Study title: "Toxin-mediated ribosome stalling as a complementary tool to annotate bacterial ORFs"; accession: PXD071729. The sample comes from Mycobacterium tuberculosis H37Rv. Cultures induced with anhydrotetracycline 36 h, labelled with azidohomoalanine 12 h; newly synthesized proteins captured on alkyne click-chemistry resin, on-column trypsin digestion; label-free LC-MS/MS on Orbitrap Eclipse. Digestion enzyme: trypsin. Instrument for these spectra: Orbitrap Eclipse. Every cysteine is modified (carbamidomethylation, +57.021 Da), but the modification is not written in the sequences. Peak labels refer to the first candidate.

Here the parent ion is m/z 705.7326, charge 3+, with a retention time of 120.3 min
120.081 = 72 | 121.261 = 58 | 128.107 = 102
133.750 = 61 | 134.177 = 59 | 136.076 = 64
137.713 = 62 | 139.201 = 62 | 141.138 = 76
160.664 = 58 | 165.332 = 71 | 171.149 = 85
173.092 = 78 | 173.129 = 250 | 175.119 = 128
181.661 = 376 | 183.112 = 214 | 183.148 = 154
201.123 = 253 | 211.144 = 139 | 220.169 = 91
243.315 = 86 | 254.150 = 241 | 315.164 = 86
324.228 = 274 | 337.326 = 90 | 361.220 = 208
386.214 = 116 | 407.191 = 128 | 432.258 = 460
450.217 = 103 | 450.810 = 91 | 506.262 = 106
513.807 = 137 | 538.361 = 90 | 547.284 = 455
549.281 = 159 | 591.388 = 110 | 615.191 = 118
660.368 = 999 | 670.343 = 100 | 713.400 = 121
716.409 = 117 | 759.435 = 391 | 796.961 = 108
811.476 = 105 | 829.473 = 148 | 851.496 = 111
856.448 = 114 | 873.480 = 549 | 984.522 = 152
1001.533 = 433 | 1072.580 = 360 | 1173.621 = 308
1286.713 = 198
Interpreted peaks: 175.119 [y1] | 361.220 [y3] | 432.258 [y4] | 547.284 [y5] | 660.368 [y6] | 759.435 [y7] | 873.480 [y8] | 1001.533 [y9] | 1072.580 [y10] | 1173.621 [y11] | 1286.713 [y12] | 201.123 [b2] | 506.262 [b5] | 716.409 [b7] | 829.473 [b8] | 856.448 [y8-17] | 984.522 [y9-17] | 796.961 [y15-17^2] | 183.112 [b2-18] | 254.150 [b3-18] | 811.476 [b8-18] | 173.129 [a2] | 173.092 [internal TA] | 183.148 [internal PL-28] | 211.144 [internal PL] | 324.228 [internal PLL] | 407.191 [internal TAYA] | 538.361 [internal PLLLT] | 136.076 [immonium Y]
Candidate sequences:
- VTAYAPLLLTAQNVIDASVR | 99%
Elemental formula: C95H159N25O29; Bond coverage: 14 of 19; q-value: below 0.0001; Neutral mass: 2114.176 Da; Residues whose order the peaks leave open: V1-T2, A3-A5, P6-L7, S18-V19